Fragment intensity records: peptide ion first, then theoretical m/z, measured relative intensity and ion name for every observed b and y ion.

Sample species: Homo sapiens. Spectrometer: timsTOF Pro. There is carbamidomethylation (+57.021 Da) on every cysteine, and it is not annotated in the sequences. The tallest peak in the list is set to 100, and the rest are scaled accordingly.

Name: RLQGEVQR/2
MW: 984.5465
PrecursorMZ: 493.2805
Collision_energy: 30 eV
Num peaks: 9
303.178 91 y2
402.246 97 y3
455.272 100 b4
584.315 100 b5
588.310 89 y5
683.383 36 b6
716.369 71 y6
811.442 13 b7
829.453 47 y7

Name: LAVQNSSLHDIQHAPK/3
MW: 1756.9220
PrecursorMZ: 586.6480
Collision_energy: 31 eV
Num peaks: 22
244.166 100 y2
315.203 43 y3
452.262 70 y4
473.249 39 y8 2+
526.298 24 b5
529.791 43 y9 2+
533.270 54 b10 2+
580.320 74 y5
616.823 57 y11 2+
673.844 53 y12 2+
693.404 41 y6
700.362 69 b7
737.873 75 y13 2+
757.889 57 b14 2+
787.408 48 y14 2+
808.431 19 y7
822.926 77 y15 2+
945.490 60 y8
1058.574 19 y9
1065.532 22 b10
1178.616 39 b11
1232.638 10 y11

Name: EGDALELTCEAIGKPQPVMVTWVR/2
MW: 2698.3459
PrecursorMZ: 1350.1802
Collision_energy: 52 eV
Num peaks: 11
373.135 31 b4
486.219 27 b5
561.314 59 y4
728.346 61 b7
791.423 36 y6
890.492 100 y7
989.424 53 b9
1189.504 38 b11
1212.656 29 y10
1302.588 49 b12
1397.772 29 y12

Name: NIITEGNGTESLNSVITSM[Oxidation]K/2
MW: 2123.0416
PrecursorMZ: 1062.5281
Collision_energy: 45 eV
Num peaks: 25
228.134 24 b2
294.148 38 y2
341.218 58 b3
381.180 17 y3
442.266 28 b4
482.228 66 y4
571.309 27 b5
595.312 100 y5
628.330 11 b6
694.380 28 y6
742.373 21 b7
781.412 23 y7
799.394 17 b8
895.455 30 y8
900.442 10 b9
1008.539 5 y9
1029.485 23 b10
1095.571 19 y10
1224.614 10 y11
1229.601 15 b12
1325.662 13 y12
1496.726 5 y14
1553.748 15 y15
1642.828 5 b16
1682.790 11 y16

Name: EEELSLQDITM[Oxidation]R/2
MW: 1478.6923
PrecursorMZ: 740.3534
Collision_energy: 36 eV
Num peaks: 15
259.092 52 b2
322.154 83 y2
388.135 80 b3
423.202 100 y3
501.219 52 b4
536.286 29 y4
588.251 67 b5
651.313 86 y5
701.335 51 b6
779.372 91 y6
892.456 46 y7
944.421 38 b8
979.488 67 y8
1092.572 45 y9
1221.614 25 y10

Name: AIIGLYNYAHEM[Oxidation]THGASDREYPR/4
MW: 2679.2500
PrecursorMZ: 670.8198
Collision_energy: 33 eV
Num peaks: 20
298.213 40 b3
355.234 39 b4
360.693 100 y5 2+
435.235 42 y3
461.723 47 y7 2+
468.318 42 b5
525.752 60 y9 2+
564.278 45 y4
594.281 80 y10 2+
644.805 48 y11 2+
718.323 58 y12 2+
720.379 42 y5
782.844 35 y13 2+
835.406 18 y6
851.374 35 y14 2+
886.892 51 y15 2+
968.424 33 y16 2+
1025.445 44 y17 2+
1106.977 19 y18 2+
1163.519 17 y19 2+

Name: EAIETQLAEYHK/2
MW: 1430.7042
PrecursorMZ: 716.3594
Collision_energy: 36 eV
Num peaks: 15
201.087 72 b2
284.172 100 y2
314.171 8 b3
443.214 65 b4
447.235 44 y3
544.261 55 b5
576.278 61 y4
647.315 39 y5
672.320 48 b6
760.399 53 y6
785.404 48 b7
856.441 18 b8
888.457 61 y7
989.505 42 y8
1118.548 30 y9

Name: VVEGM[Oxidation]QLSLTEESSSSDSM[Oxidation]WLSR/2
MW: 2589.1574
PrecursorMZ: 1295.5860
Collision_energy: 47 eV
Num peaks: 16
375.235 100 y3
532.244 21 b5
561.314 24 y4
660.302 53 b6
773.386 29 b7
860.418 24 b8
973.502 64 b9
997.441 23 y8
1074.550 10 b10
1084.473 40 y9
1171.505 21 y10
1203.593 36 b11
1258.537 22 y11
1332.635 13 b12
1506.699 22 b14
1617.670 68 y14

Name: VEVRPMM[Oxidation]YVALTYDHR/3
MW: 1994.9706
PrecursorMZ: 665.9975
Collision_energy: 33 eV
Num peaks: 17
312.178 55 y2
328.187 63 b3
346.162 51 y5 2+
356.694 92 b6 2+
402.704 63 y6 2+
427.205 88 y3
430.212 72 b7 2+
484.288 21 b4
511.744 38 b8 2+
596.796 100 b10 2+
691.316 46 y5
804.400 50 y6
859.416 50 b7
875.437 89 y7
1022.480 35 b8
1137.569 22 y9
1192.585 48 b10

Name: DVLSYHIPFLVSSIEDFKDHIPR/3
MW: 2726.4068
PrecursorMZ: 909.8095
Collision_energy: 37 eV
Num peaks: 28
215.103 78 b2
272.172 42 y2
385.256 10 y3
415.219 81 b4
456.756 93 y7 2+
514.270 55 y8 2+
522.315 100 y4
578.791 47 y9 2+
637.342 46 y5
678.849 66 y11 2+
686.369 41 b12 2+
715.341 48 b6
765.437 19 y6
771.899 47 y13 2+
828.425 39 b7
828.441 18 y14 2+
901.975 56 y15 2+
908.462 39 b16 2+
912.505 37 y7
950.502 63 y16 2+
1007.044 37 y17 2+
1027.532 48 y8
1072.546 43 b9
1075.573 19 y18 2+
1103.557 26 b19 2+
1156.575 36 y9
1228.628 35 b21 2+
1284.699 21 b11

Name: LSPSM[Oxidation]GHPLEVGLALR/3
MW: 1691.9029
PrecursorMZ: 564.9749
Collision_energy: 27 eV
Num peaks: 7
529.346 100 y5
628.414 82 y6
698.374 79 y13 2+
746.901 76 y14 2+
757.457 49 y7
790.417 88 y15 2+
967.594 58 y9

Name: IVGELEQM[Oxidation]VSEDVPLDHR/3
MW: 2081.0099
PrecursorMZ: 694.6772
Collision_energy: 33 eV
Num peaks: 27
270.181 31 b3
312.178 80 y2
319.174 43 y5 2+
368.709 30 y6 2+
399.224 31 b4
427.205 25 y3
490.743 20 y8 2+
512.308 21 b5
540.289 38 y4
637.342 100 y5
641.350 20 b6
657.311 44 y11 2+
721.341 20 y12 2+
736.410 31 y6
769.409 26 b7
785.862 42 y13 2+
842.404 40 y14 2+
851.437 52 y7
916.444 24 b8
935.436 81 y16 2+
954.456 15 b17 2+
980.480 47 y8
984.970 30 y17 2+
1015.513 20 b9
1067.512 26 y9
1102.545 6 b10
1166.580 23 y10